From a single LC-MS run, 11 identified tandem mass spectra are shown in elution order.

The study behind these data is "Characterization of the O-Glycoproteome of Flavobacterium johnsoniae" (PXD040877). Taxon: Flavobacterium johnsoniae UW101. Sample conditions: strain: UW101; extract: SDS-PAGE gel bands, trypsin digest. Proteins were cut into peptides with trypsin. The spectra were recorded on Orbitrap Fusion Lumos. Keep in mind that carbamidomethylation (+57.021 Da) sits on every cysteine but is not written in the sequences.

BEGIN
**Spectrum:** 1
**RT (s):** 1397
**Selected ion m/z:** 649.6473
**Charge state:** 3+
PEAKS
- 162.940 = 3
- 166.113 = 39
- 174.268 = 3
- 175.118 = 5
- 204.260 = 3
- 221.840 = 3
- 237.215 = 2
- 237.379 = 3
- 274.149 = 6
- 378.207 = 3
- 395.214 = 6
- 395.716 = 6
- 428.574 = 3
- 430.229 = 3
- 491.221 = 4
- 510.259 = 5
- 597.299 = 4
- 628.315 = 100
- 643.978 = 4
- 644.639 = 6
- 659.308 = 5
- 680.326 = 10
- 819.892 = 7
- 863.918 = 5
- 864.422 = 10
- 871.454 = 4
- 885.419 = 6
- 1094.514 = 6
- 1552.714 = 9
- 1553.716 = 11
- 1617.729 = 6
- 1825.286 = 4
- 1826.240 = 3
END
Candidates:
- GGIGM[+15.9949]RGPGETEIETDRR: good, 90%
Mods: oxidation on M5
Chemical formula: C77H131N27O30S
Species: Flavobacterium johnsoniae
Ion assignments:
175.118 → y1
166.113 → y2²⁺
274.149 → y4²⁺
395.214 → y6²⁺
510.259 → y8²⁺
680.326 → y12²⁺
659.308 → y5-NH3
864.422 → b10-CH4SO
1094.514 → b12-CH4SO
1552.714 → b16-CH4SO
628.315 → prec-CH4SO³⁺
643.978 → prec-NH3³⁺
395.716 → y6²⁺ M+1
1553.716 → b16-CH4SO M+1

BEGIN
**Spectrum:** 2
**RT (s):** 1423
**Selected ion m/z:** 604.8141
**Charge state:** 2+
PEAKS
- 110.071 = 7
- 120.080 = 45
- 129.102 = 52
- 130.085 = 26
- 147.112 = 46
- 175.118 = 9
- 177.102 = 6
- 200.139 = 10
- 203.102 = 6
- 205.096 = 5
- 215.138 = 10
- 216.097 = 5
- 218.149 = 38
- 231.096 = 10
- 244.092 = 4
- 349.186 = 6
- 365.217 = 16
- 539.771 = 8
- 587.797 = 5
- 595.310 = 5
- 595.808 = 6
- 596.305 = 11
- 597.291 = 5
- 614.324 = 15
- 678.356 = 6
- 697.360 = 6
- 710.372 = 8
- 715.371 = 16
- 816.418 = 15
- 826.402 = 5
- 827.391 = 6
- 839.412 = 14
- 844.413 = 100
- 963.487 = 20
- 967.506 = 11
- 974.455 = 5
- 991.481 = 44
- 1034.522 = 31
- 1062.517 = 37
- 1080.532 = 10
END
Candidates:
- RLNTETEFAK: firm, 99%
Mods: none
Chemical formula: C52H85N15O18
Species: Flavobacterium johnsoniae
Ion assignments:
147.112 → y1
218.149 → y2
365.217 → y3
595.310 → y5
614.324 → b5
715.371 → b6
844.413 → b7
991.481 → b8
1062.517 → b9
129.102 → y1-H2O
130.085 → y1-NH3
200.139 → y2-H2O
597.291 → b5-NH3
697.360 → b6-H2O
349.186 → b6-H2O²⁺
826.402 → b7-H2O
827.391 → b7-NH3
974.455 → b8-NH3
816.418 → a7
963.487 → a8
1034.522 → a9
595.808 → prec-H2O²⁺
596.305 → prec-NH3²⁺
203.102 → int(TE-CO)
216.097 → int(NT)
231.096 → int(TE)
120.080 → imm F

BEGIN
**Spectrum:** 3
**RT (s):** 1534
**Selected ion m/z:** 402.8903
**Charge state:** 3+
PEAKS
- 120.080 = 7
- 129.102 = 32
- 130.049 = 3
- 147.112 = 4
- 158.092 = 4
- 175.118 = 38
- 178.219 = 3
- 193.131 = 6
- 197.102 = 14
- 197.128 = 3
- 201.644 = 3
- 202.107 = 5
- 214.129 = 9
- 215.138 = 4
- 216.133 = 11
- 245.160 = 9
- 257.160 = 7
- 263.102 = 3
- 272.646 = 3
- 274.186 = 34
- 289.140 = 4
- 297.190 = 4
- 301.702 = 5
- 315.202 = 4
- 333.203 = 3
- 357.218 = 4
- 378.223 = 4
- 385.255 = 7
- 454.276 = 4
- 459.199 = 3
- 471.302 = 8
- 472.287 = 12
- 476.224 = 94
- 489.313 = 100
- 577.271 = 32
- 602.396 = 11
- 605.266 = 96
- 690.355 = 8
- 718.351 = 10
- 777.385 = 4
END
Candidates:
- GRFDELSKVR: firm, 99%
Mods: none
Chemical formula: C52H87N17O16
Species: Flavobacterium johnsoniae
Ion assignments:
175.118 → y1
274.186 → y2
201.644 → y3²⁺
489.313 → y4
245.160 → y4²⁺
602.396 → y5
301.702 → y5²⁺
214.129 → b2
476.224 → b4
605.266 → b5
718.351 → b6
158.092 → y1-NH3
257.160 → y2-NH3
385.255 → y3-NH3
193.131 → y3-NH3²⁺
471.302 → y4-H2O
472.287 → y4-NH3
357.218 → y6-H2O²⁺
197.102 → b2-NH3
459.199 → b4-NH3
333.203 → a3
577.271 → a5
690.355 → a6
216.133 → int(SK)
263.102 → int(FD)
297.190 → int(SKV-H2O)
315.202 → int(SKV)
120.080 → imm F

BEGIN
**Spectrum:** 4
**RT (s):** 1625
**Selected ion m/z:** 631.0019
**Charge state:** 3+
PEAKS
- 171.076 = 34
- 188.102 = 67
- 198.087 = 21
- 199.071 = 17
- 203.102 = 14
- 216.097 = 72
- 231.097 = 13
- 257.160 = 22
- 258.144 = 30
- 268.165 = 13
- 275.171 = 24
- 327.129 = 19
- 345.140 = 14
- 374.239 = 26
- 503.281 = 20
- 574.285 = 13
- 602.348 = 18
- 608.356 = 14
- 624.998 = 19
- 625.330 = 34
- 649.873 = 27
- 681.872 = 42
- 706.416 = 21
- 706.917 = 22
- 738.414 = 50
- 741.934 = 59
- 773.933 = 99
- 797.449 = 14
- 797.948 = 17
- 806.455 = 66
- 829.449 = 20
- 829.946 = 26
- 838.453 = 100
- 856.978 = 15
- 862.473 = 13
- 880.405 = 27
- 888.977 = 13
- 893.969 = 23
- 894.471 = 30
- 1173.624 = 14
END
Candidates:
- NTEAIM[+15.9949]TDRIKVEVQK: firm, 99%
Mods: oxidation on M6
Chemical formula: C79H139N23O28S
Species: Flavobacterium johnsoniae
Ion assignments:
275.171 → y2
374.239 → y3
503.281 → y4
602.348 → y5
608.356 → y10²⁺
681.872 → y11²⁺
738.414 → y12²⁺
773.933 → y13²⁺
838.453 → y14²⁺
888.977 → y15²⁺
216.097 → b2
345.140 → b3
257.160 → y2-H2O
258.144 → y2-NH3
649.873 → y11-CH4SO²⁺
706.416 → y12-CH4SO²⁺
741.934 → y13-CH4SO²⁺
806.455 → y14-CH4SO²⁺
829.449 → y14-H2O²⁺
829.946 → y14-NH3²⁺
856.978 → y15-CH4SO²⁺
198.087 → b2-H2O
199.071 → b2-NH3
327.129 → b3-H2O
188.102 → a2
624.998 → prec-H2O³⁺
625.330 → prec-NH3³⁺
203.102 → int(TE-CO)
231.097 → int(TE)
706.917 → y12-CH4SO²⁺ M+1

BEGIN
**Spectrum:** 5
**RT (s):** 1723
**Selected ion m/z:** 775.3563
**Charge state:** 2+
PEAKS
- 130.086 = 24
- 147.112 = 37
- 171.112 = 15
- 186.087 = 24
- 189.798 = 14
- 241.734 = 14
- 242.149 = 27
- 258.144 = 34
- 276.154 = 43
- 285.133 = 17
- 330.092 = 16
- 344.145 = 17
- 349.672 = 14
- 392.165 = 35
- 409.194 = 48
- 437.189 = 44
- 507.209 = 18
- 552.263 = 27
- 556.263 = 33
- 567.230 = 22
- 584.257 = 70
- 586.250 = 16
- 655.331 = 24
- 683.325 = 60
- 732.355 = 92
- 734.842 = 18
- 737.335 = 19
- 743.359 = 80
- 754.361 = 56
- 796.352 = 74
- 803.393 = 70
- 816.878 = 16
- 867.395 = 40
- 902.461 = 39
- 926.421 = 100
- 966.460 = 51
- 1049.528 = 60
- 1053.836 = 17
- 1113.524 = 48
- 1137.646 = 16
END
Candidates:
- ANNHFVAPM[+15.9949]FEEK: firm, 99%
Mods: oxidation on M9
Chemical formula: C69H100N18O21S
Species: Flavobacterium johnsoniae
Ion assignments:
147.112 → y1
276.154 → y2
552.263 → y4
796.352 → y6
867.395 → y7
966.460 → y8
1113.524 → y9
186.087 → b2
437.189 → b4
584.257 → b5
683.325 → b6
754.361 → b7
130.086 → y1-NH3
258.144 → y2-H2O
732.355 → y6-CH4SO
803.393 → y7-CH4SO
902.461 → y8-CH4SO
1049.528 → y9-CH4SO
567.230 → b5-NH3
737.335 → b7-NH3
409.194 → a4
556.263 → a5
655.331 → a6
743.359 → prec-CH4SO²⁺
171.112 → int(VA)
285.133 → int(HF)
392.165 → int(PM[+15.9949]F)

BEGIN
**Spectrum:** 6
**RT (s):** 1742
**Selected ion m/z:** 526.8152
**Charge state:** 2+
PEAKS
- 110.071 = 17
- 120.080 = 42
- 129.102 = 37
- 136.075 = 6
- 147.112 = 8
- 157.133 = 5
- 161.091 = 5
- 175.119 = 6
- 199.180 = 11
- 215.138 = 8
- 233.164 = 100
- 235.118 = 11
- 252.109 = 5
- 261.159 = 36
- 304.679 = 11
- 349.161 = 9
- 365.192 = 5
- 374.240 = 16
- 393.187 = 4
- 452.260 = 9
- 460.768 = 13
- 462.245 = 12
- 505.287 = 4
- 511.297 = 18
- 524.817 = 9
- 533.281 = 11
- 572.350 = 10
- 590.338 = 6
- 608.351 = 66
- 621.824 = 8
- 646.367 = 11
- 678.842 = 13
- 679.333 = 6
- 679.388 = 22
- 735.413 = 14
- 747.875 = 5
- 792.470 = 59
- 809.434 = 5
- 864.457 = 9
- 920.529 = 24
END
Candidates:
- FIIAPHNIK: firm, 99%
Mods: none
Chemical formula: C51H81N13O11
Species: Flavobacterium johnsoniae
Ion assignments:
147.112 → y1
511.297 → y4
608.351 → y5
304.679 → y5²⁺
792.470 → y7
261.159 → b2
374.240 → b3
679.388 → b6
129.102 → y1-H2O
233.164 → a2
235.118 → int(PH)
252.109 → int(HN)
349.161 → int(PHN)
365.192 → int(HNI)
462.245 → int(PHNI)
110.071 → imm H
120.080 → imm F

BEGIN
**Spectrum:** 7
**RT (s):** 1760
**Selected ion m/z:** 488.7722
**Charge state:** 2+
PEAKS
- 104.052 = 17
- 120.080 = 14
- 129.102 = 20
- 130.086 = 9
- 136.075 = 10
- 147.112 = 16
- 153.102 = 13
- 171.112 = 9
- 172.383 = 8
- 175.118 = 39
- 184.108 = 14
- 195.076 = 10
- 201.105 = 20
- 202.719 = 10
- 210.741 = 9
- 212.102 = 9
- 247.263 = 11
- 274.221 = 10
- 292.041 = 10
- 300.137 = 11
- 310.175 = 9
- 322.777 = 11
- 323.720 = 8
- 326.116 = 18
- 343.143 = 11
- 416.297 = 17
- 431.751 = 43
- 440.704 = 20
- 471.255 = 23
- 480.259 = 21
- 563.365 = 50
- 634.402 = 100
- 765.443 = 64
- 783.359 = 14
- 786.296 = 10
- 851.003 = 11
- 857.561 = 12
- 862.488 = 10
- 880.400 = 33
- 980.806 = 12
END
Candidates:
- NPMAFLKR: firm, 99%
Mods: none
Chemical formula: C44H73N13O10S
Species: Flavobacterium johnsoniae
Ion assignments:
175.118 → y1
416.297 → y3
563.365 → y4
634.402 → y5
765.443 → y6
862.488 → y7
431.751 → y7²⁺
212.102 → b2
343.143 → b3
195.076 → b2-NH3
326.116 → b3-NH3
184.108 → a2
480.259 → prec-NH3²⁺
300.137 → int(PMA)
104.052 → imm M
120.080 → imm F

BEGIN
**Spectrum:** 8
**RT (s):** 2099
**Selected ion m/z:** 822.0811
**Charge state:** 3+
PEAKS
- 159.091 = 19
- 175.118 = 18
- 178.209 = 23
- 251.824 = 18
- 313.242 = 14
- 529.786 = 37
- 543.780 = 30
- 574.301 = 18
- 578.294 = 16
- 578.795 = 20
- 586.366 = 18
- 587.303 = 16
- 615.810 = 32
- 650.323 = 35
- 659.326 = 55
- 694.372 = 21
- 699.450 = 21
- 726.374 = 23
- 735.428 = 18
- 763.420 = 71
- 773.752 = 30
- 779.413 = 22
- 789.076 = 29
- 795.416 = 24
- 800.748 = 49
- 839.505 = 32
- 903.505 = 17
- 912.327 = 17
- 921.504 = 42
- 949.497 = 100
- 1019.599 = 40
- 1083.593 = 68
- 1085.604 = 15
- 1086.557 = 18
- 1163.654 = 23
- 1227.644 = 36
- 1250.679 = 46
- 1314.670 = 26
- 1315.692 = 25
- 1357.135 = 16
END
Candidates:
- GHRLEGIWHSGSPM[+15.9949]GM[+15.9949]IINAIR: good, 90%
Mods: oxidation on M14 and oxidation on M16
Chemical formula: C106H170N34O30S2
Species: Flavobacterium johnsoniae
Ion assignments:
175.118 → y1
586.366 → y5
699.450 → y6
903.505 → y8
574.301 → y10²⁺
763.420 → b7
949.497 → b8
1086.557 → b9
543.780 → b9²⁺
587.303 → b10²⁺
615.810 → b11²⁺
659.326 → b12²⁺
839.505 → y8-CH4SO
1083.593 → y10-CH4SO
1227.644 → y12-CH4SO
578.294 → b10-H2O²⁺
650.323 → b12-H2O²⁺
735.428 → a7
921.504 → a8
800.748 → prec-CH4SO³⁺
159.091 → imm W
578.795 → b10-H2O²⁺ M+1

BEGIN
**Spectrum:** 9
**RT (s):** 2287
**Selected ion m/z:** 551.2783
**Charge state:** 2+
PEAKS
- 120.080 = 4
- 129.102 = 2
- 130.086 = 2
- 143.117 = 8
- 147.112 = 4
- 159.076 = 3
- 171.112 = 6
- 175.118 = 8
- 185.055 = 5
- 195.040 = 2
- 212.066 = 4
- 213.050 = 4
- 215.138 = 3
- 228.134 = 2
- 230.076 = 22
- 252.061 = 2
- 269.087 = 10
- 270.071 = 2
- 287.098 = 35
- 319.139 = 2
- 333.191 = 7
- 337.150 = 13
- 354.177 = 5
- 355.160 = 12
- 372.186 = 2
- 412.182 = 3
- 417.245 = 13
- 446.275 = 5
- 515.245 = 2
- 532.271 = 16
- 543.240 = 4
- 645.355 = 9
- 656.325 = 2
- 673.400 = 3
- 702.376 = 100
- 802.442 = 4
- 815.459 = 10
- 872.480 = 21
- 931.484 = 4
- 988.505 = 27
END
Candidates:
- DNGIGIDLER: firm, 99%
Mods: none
Chemical formula: C45H76N14O18
Species: Flavobacterium johnsoniae
Ion assignments:
175.118 → y1
417.245 → y3
532.271 → y4
645.355 → y5
702.376 → y6
815.459 → y7
872.480 → y8
230.076 → b2
287.098 → b3
515.245 → y4-NH3
212.066 → b2-H2O
213.050 → b2-NH3
269.087 → b3-H2O
270.071 → b3-NH3
228.134 → int(GIG)
Apparently also in the isolation window: IGEENILWK, 2+, precursor 551.30. Ions: y1 147.112, b2 171.112, y2 333.191, y3 446.275, b5 543.240, b6 656.325, y5 673.400, y6 802.442, y7 931.484, y8 988.505

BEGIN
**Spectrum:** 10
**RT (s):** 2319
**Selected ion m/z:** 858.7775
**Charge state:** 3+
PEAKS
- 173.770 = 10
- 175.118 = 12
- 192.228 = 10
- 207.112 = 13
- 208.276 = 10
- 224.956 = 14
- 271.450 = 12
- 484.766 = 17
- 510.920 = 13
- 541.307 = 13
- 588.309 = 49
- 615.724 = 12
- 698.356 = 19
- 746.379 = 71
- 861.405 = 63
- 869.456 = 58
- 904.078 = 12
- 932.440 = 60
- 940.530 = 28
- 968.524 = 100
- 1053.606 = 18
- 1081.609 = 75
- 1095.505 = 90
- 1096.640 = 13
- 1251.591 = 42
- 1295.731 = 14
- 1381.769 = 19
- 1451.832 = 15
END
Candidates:
- RNTLVNGGGVILEGVYADGTPNTTR: good, 90%
Mods: none
Chemical formula: C109H180N34O38
Species: Flavobacterium johnsoniae
Ion assignments:
175.118 → y1
588.309 → y5
746.379 → y7
861.405 → y8
932.440 → y9
1095.505 → y10
1251.591 → y12
869.456 → b9
968.524 → b10
484.766 → b10²⁺
1081.609 → b11
541.307 → b11²⁺
940.530 → a10
1053.606 → a11

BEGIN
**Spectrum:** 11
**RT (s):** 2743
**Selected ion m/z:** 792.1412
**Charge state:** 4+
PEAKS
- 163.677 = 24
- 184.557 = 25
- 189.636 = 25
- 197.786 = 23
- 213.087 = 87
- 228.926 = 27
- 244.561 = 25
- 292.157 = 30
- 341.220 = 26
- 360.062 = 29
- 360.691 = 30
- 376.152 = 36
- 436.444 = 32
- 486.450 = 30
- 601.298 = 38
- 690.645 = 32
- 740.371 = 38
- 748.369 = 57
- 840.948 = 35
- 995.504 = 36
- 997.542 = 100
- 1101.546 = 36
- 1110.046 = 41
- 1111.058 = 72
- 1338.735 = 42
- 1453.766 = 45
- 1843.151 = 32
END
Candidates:
- M[+15.9949]KPDLFQAPDYYNLDDLLTDEHKLVR: good, 90%
Mods: oxidation on M1
Chemical formula: C142H217N35O45S
Species: Flavobacterium johnsoniae
Ion assignments:
997.542 → y8
1338.735 → y11
1453.766 → y12
840.948 → y14²⁺
1110.046 → y18²⁺
740.371 → y18³⁺
601.298 → b5
748.369 → b6
995.504 → y16-NH3²⁺
1101.546 → y18-NH3²⁺
213.087 → int(PD)
376.152 → int(PDY)